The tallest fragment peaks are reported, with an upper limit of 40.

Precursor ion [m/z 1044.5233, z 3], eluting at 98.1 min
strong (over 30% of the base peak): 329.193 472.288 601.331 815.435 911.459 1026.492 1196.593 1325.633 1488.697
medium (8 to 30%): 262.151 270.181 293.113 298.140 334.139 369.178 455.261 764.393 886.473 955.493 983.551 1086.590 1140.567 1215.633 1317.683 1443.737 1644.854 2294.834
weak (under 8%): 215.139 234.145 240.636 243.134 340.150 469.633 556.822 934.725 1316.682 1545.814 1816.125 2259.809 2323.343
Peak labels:
| m/z | ion |
|---|---|
| 262.151 | y2+ |
| 472.288 | y4+ |
| 601.331 | y5+ |
| 764.393 | y6+ |
| 911.459 | y7+ |
| 1026.492 | y8+ |
| 1196.593 | y10+ |
| 1325.633 | y11+ |
| 1488.697 | y12+ |
| 815.435 | b8+ |
| 886.473 | b9+ |
| 1086.590 | b11+ |
| 1215.633 | b12+ |
| 1443.737 | b14+ |
| 455.261 | y4-NH3+ |
| 955.493 | b10-H2O+ |
| 215.139 | int TL |
| 243.134 | int IE |
| 293.113 | int YE |
Peptide call: RTLSASAQASIEIDSLYEGIDFYEPISR
Confidence: confident, 99%
PTMs: none | Molecular formula: C138H215N35O48 | Monoisotopic mass: 3130.5459 Da | Precursor mass error: +0.7 ppm | Intensity explained: 67% | Cleavages seen: 14 of 27 | Order taken from the database: R1-Q8, S10-I11, I13-D14, S15-L16, G19-I20, P25-I26, S27-R28

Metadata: The proteins were cleaved with trypsin. For these measurements the instrument was Q Exactive.